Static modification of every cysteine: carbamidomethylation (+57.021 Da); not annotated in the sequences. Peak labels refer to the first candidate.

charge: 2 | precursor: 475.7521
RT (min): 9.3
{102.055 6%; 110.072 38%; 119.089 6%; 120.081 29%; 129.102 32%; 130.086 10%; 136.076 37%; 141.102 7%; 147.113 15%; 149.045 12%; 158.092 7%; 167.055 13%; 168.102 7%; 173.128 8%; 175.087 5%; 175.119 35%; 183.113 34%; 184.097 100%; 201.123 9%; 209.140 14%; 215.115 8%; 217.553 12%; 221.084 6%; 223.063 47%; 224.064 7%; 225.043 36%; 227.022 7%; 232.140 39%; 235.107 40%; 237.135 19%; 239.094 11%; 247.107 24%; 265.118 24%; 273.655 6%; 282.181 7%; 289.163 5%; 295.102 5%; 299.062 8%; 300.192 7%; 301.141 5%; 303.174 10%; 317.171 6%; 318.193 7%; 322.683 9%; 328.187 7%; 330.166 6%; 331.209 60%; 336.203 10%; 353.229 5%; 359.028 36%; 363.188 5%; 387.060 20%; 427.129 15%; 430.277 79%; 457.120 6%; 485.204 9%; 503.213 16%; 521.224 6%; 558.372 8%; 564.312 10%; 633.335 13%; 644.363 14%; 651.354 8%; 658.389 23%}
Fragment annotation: 175.119 [y1], 232.140 [y2], 331.209 [y3], 430.277 [y4], 658.389 [y5], 521.224 [b3], 158.092 [y1-17], 215.115 [y2-17], 503.213 [b3-18], 102.055 [a1], 265.118 [a2], 136.076 [Y immonium]
Candidate: EYK[Succinyl]VVGR
ID confidence: 99%
Competing matches: nothing close
Modifications: succinylation on K3
Calculated monoisotopic mass: 949.4869 Da
Intensity explained: 30%
Bond coverage: 5 of 6
Organism: Mus musculus
Order not shown by the fragments: E1-Y2

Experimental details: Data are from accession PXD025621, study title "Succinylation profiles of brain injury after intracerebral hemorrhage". The material is from Mus musculus. Brain tissue lysed in urea buffer with nicotinamide and trichostatin A, trypsin-digested, succinyllysine peptides enriched with antibody beads, C18 ZipTip desalting; EASY-nLC 1200 reverse-phase gradient, Q Exactive HF(-X) data-dependent HCD, label-free quantification. Sample details: strain: C57BL/6; material: brain tissue; treatment: sham (saline injection); time: 3 days after surgery; extract: succinyllysine-enriched peptides. The peptides come from proteins digested with trypsin. The mass spectrometer used was Q Exactive HF, with HCD as the fragmentation method.